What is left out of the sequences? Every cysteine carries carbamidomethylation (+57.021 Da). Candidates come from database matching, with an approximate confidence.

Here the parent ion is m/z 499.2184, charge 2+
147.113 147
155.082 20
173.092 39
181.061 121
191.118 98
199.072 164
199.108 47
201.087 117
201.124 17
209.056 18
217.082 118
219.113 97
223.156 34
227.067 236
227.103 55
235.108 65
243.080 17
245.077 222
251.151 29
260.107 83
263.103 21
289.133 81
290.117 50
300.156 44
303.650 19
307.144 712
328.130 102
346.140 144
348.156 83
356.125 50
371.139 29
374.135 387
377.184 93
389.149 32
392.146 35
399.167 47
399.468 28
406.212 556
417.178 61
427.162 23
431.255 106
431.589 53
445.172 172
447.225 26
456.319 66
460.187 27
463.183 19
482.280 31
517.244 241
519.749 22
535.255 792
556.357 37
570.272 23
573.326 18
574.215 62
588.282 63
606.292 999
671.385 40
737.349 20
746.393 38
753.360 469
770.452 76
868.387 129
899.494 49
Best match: EDFAEVCK
Assignment confidence: almost certain
Modifications: only the fixed ones
Elemental formula: C42H64N10O16S
Calculated mass: 996.4222 Da
Precursor error: -0.0 ppm
Explained intensity: 80%
Bonds covered: 7 of 7
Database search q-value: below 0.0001
Protein: Multiple myeloma tumor-associated protein 2 (MMTAG2, Q9BU76)
Organism: Homo sapiens
Neutral mass: 996.422 Da
Residues whose order the peaks leave open: none
Explained peaks: 147.113 y1, 173.092 int. AE-CO, 191.118 int. FA-CO, 201.087 int. AE, 217.082 a2, 219.113 int. FA, 227.067 b2-H2O, 235.108 int. DF-CO, 245.077 b2, 260.107 int. VC, 263.103 int. DF, 289.133 y2-H2O, 290.117 y2-NH3, 300.156 int. AEV, 303.650 y5++, 307.144 y2, 348.156 int. FAE, 371.139 int. EVC-H2O, 374.135 b3-H2O, 377.184 y6++, 389.149 int. EVC, 392.146 b3, 406.212 y3, 445.172 b4-H2O, 447.225 int. FAEV, 460.187 int. AEVC, 463.183 b4, 517.244 y4-H2O, 535.255 y4, 574.215 b5-H2O, 588.282 y5-H2O, 606.292 y5, 753.360 y6, 868.387 y7

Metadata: Organisms in this study: Homo sapiens and Mus musculus. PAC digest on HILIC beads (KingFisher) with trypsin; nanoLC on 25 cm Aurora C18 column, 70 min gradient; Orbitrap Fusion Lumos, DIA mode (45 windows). Conditions of this sample: genotype: JMJD5 wild type. Protease: trypsin. Fragment spectra were generated by HCD and measured on Orbitrap Fusion Lumos.